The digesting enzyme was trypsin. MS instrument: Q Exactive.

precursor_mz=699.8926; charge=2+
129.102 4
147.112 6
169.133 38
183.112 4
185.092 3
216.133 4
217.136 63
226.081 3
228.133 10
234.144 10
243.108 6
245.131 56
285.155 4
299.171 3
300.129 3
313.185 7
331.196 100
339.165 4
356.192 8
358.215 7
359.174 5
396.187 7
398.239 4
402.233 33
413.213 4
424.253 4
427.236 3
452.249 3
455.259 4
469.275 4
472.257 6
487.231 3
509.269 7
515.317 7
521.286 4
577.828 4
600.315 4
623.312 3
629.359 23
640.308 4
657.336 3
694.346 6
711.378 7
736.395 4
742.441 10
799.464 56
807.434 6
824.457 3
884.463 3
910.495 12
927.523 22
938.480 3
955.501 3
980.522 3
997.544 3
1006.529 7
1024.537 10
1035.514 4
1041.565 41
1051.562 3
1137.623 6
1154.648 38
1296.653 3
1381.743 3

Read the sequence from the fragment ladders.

The precursor is at m/z 699.8926, its charge is 2+, and its neutral mass is 1397.771 Da.

y ions read from the C-terminal end; the starting point is water plus a proton (19.018):
y1 147.112: +128.094 = K
y2 234.144: +87.032 = S
y3 331.196: +97.052 = P
y4 402.233: +71.037 = A
y5 515.317: +113.084 = L/I
y6 629.359: +114.042 = N
y7 742.441: +113.082 = L/I
y8 799.464: +57.023 = G
y9 927.523: +128.059 = Q
y10 1041.565: +114.042 = N
y11 1154.648: +113.083 = L/I
MH+ - last y ion: 244.13 = a gap (could be F + P, or L/I + M, in either order)

b ladder as read from the N-terminus, with a proton (1.007) as the base:
b2 245.131: +244.124 = a gap (could be F + P, or L/I + M, in either order)
b3 358.215: +113.084 = L/I
b4 472.257: +114.042 = N
b5 600.315: +128.058 = Q
b6 657.336: +57.021 = G
b8 884.463: +227.127 = a gap (could be A + R, or L/I + N, or Q + V, in either order)
b9 997.544: +113.081 = L/I

These singly charged ions give only part of the sequence: [gap 244.124]LNQGLNLAPSK. Leu and Ile weigh the same, so both are written L.

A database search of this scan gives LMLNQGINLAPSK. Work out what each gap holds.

244.124: LM, 244.125 by calculation
Peptide mass: 1397.770 Da (calculated).

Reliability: 99%
Matched peaks:
147.112 y1
234.144 y2
331.196 y3
402.233 y4
515.317 y5
629.359 y6
742.441 y7
799.464 y8
927.523 y9
1041.565 y10
521.286 y10++
1154.648 y11
577.828 y11++
245.131 b2
358.215 b3
472.257 b4
600.315 b5
657.336 b6
884.463 b8
997.544 b9
129.102 y1-H2O
216.133 y2-H2O
313.185 y3-H2O
910.495 y9-NH3
455.259 y9-H2O++
1024.537 y10-NH3
1137.623 y11-NH3
640.308 b6-NH3
980.522 b9-NH3
1051.562 b10-NH3
217.136 a2
185.092 int. PS
228.133 int. LN
243.108 int. NQ
285.155 int. GIN
299.171 int. QGI
300.129 int. NQG
356.192 int. LNQ
359.174 int. MLN
398.239 int. GINL
413.213 int. LNQG
487.231 int. MLNQ